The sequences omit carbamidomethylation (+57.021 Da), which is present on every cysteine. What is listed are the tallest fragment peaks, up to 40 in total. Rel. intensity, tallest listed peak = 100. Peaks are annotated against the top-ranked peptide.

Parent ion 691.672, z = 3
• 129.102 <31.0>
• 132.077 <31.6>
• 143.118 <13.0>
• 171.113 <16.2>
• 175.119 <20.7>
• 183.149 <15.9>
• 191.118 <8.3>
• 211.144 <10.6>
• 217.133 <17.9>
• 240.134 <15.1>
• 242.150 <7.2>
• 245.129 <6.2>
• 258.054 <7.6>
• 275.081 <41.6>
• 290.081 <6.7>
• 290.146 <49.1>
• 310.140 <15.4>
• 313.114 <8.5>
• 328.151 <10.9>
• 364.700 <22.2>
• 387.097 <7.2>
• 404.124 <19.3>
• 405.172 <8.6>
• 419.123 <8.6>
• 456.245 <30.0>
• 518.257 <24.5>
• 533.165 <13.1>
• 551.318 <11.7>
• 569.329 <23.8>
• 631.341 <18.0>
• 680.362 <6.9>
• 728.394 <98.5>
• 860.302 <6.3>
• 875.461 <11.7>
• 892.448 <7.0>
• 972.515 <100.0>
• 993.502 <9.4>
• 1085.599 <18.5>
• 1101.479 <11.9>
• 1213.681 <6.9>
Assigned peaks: 175.119: y1+, 290.146: y2+, 405.172: y3+, 518.257: y4+, 631.341: y5+, 728.394: y6+, 364.700: y6++, 875.461: y7+, 972.515: y8+, 1085.599: y9+, 275.081: b2+, 404.124: b3+, 533.165: b4+, 860.302: b7+, 1101.479: b9+, 258.054: b2-NH3+, 387.097: b3-NH3+, 183.149: int(LP-CO), 211.144: int(LP), 217.133: int(PF-CO), 245.129: int(PF), 290.081: int(CE), 310.140: int(EPT-H2O), 328.151: int(EPT), 419.123: int(CEE), 456.245: int(PTEK), 569.329: int(PTEKL)
Matches: {"NCEEPTEKLPFPIIDDR": "confident, 99%"}
Mods: only the fixed ones; Molecular formula: C90H141N23O31S; Calculated monoisotopic mass: 2071.9885 Da; Bonds covered: 13 of 16; Protein: Peroxiredoxin-6 (PRDX6, P30041); Precursor neutral mass: 2071.994 Da; Order not shown by the fragments: N1-C2, P5-E7

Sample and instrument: Sampled organism(s): Homo sapiens. Sample details: clinical group: histologically normal; time: adult; material: gallbladder; extract: basic reversed-phase peptide fractionation; method: basic reversed-phase fractionation, LTQ Orbitrap Elite; fraction: 07. The spectra were recorded with HCD fragmentation.